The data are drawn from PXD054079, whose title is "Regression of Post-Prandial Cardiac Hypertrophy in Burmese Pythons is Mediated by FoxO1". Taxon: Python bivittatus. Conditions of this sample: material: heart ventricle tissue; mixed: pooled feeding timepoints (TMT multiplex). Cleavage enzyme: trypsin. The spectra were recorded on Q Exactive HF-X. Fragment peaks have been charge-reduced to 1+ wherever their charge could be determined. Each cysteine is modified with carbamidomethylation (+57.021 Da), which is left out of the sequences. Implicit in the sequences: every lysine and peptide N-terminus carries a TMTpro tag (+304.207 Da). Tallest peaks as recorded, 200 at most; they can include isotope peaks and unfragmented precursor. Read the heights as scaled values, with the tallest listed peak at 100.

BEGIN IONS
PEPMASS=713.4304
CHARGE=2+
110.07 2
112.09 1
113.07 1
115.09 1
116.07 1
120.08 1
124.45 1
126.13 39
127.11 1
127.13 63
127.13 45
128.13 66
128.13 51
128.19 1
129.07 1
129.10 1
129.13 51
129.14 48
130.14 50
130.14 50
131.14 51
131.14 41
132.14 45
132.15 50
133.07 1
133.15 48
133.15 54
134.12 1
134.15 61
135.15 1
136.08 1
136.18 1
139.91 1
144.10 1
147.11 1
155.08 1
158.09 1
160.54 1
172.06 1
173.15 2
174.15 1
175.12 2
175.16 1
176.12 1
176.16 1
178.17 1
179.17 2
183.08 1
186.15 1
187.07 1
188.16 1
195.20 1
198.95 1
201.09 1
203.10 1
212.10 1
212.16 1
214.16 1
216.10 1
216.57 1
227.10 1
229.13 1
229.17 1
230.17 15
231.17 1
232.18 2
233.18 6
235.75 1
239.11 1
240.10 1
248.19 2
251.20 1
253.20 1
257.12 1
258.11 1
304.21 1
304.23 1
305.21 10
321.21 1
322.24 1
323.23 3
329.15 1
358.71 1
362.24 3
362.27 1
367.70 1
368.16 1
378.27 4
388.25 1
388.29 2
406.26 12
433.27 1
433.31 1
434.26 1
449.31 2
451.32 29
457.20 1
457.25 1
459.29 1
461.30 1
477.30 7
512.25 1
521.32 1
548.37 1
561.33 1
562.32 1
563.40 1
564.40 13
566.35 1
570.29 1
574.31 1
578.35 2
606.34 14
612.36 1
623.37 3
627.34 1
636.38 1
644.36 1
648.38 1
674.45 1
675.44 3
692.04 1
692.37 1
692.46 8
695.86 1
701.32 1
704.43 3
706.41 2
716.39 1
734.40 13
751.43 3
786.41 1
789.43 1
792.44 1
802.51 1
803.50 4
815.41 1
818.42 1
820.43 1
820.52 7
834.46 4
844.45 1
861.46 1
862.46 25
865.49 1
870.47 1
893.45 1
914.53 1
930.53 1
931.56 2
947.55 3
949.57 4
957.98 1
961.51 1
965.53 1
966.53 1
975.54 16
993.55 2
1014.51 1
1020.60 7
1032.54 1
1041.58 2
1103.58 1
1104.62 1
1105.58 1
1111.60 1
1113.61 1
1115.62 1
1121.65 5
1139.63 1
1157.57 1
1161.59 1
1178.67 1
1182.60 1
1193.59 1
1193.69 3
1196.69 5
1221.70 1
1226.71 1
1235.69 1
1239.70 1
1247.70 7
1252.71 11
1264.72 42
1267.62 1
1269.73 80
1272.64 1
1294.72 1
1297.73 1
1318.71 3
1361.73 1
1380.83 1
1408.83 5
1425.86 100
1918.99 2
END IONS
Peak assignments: 126.13 [tag reporter] | 127.13 [tag reporter] | 127.13 [tag reporter] | 128.13 [tag reporter] | 128.13 [tag reporter] | 129.13 [tag reporter] | 129.14 [tag reporter] | 130.14 [tag reporter] | 130.14 [tag reporter] | 131.14 [tag reporter] | 131.14 [tag reporter] | 132.14 [tag reporter] | 132.15 [tag reporter] | 133.15 [tag reporter] | 133.15 [tag reporter] | 134.15 [tag reporter] | 135.15 [tag reporter] | 305.21 [cleaved tag] | 329.15 [int AEQ] | 378.27 [a1] | 406.26 [b1] | 433.31 [y1-H2O] | 449.31 [a2] | 451.32 [y1] | 457.20 [int AEQQ] | 459.29 [b2-H2O] | 477.30 [b2] | 564.40 [y2] | 578.35 [a3] | 606.34 [b3] | 674.45 [y3-H2O] | 675.44 [y3-NH3] | 692.46 [y3] | 704.43 [p-H2O 2+] | 706.41 [a4] | 716.39 [b4-H2O] | 734.40 [b4] | 802.51 [y4-H2O] | 803.50 [y4-NH3] | 820.52 [y4] | 834.46 [a5] | 844.45 [b5-H2O] | 862.46 [b5] | 931.56 [y5-H2O] | 947.55 [a6] | 949.57 [y5] | 975.54 [b6] | 1020.60 [y6] | 1425.86 [p]
Sequence: TAEQQIK [very high, 99%]
Modified residues: only the fixed ones
Calculated monoisotopic mass: 1424.8484 Da
Mass error: -1.5 ppm
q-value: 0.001
Protein's organism: Python bivittatus
Precursor neutral mass: 1424.846 Da
Order not fixed by the main ion series: none